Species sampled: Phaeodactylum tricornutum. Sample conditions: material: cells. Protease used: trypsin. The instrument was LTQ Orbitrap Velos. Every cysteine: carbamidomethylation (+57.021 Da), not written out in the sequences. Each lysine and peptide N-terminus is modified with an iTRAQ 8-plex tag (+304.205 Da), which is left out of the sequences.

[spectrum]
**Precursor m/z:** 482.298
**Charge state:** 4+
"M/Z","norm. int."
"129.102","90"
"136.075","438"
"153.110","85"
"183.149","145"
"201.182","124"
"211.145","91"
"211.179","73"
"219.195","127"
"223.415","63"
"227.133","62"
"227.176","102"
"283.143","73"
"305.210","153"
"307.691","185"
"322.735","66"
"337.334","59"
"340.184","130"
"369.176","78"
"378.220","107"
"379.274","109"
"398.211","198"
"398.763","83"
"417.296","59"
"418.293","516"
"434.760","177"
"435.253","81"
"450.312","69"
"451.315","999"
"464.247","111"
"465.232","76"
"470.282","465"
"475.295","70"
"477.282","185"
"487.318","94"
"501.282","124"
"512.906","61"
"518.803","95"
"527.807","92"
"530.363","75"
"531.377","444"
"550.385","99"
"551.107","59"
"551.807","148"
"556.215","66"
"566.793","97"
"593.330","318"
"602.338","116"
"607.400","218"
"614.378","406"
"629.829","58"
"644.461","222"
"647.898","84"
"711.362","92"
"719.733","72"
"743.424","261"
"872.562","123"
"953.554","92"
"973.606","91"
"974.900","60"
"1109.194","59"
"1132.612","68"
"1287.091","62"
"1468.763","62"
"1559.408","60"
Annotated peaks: 136.08 imm(Y), 227.18 internal LL, 305.21 tag ion, 307.69 y2²⁺, 340.18 internal PLE, 418.29 b1, 451.32 y1, 477.28 y5²⁺, 518.80 y6-H2O²⁺, 527.81 y6²⁺, 531.38 b2, 614.38 y2, 644.46 b3, 743.42 y3, 872.56 b5, 953.55 y5, 973.61 b6
Putative peptide: ILLLDTPLEYK, almost certain, 99%
Mods: only the fixed ones; Calculated mass: 1925.1699 Da; Intensity explained: 48%; Bond coverage: 8 of 10; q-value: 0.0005; Source protein: T-complex protein 1 subunit gamma (PHATRDRAFT_21789, B7G4D0); Protein positions: 251-261; Order not fixed by the main ion series: L4-D5, P7-L8